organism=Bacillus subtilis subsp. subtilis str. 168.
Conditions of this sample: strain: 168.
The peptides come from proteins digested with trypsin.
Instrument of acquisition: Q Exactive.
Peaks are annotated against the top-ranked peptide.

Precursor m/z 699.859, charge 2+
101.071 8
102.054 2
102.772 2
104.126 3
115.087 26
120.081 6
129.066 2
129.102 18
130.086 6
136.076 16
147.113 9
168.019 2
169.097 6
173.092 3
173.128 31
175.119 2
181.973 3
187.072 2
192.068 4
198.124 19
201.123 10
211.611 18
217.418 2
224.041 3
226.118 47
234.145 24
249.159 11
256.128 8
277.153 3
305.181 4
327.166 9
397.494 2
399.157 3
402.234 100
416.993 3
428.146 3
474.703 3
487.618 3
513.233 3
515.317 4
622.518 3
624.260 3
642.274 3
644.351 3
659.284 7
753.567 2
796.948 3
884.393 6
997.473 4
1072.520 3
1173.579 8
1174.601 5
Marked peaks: 147.11 [y1], 234.15 [y2], 305.18 [y3], 402.23 [y4], 515.32 [y5], 226.12 [b2], 327.17 [b3], 513.23 [b5], 642.27 [b6], 884.39 [b8], 997.47 [b9], 129.10 [y1-H2O], 130.09 [y1-NH3], 624.26 [b6-H2O], 198.12 [a2], 169.10 [int. PA], 187.07 [int. GE], 256.13 [int. PAS], 101.07 [imm. Q], 102.05 [imm. E]
Best candidate: PQTGEEIEIPASK
Certainty: very strong
Mods: none | Formula: C60H99N15O23 | Calculated monoisotopic mass: 1397.7038 Da | Explained intensity: 59% | Cleavages seen: 9 of 12 | Source protein: DNA-binding protein HU 1 (hbs, P08821) | Residues: 63-75 | Taxon: Bacillus subtilis | Observed mass: 1397.703 Da | Order not fixed by the main ion series: P1-Q2, G4-E5, I7-E8